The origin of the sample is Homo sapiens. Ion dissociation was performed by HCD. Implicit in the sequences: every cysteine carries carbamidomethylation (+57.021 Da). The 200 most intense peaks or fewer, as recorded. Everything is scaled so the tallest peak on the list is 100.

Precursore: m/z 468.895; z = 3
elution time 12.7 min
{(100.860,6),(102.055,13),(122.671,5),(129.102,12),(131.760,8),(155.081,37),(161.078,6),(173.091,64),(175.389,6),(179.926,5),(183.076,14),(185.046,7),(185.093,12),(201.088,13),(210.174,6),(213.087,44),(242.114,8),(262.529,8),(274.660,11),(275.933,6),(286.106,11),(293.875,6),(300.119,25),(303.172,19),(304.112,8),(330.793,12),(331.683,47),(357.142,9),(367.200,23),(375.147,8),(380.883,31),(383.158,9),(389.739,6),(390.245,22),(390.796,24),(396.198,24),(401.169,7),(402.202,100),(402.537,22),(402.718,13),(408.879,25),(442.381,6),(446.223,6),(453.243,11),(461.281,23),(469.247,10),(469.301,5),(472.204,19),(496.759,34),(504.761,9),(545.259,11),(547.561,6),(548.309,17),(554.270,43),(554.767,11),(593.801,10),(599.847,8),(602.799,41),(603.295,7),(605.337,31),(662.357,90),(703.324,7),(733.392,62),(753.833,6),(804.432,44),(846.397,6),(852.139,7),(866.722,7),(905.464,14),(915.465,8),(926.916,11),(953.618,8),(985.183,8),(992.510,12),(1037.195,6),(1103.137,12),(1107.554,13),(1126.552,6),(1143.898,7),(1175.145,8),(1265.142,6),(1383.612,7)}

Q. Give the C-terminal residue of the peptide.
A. Arginine (R)

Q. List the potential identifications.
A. EAPDSTAAGGSASKR
Match probability: 0.99

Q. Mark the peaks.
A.
- 102.055: a1
- 173.091: a2
- 183.076: b2-H2O
- 185.093: internal PD-CO
- 201.088: b2
- 213.087: internal PD
- 274.660: y5++
- 300.119: internal PDS
- 303.172: y6++
- 304.112: internal DST
- 331.683: y7++
- 367.200: y8++
- 375.147: internal DSTA
- 390.245: y3
- 401.169: internal PDST
- 402.202: y13+++
- 402.537: y13+++ 13C
- 402.718: y9++
- 453.243: y10++
- 461.281: y4
- 472.204: internal PDSTA
- 496.759: y11++
- 545.259: y12-H2O++
- 548.309: y5
- 554.270: y12++
- 554.767: y12++ 13C
- 593.801: y13-H2O++
- 602.799: y13++
- 603.295: y13++ 13C
- 605.337: y6
- 662.357: y7
- 733.392: y8
- 804.432: y9
- 992.510: y11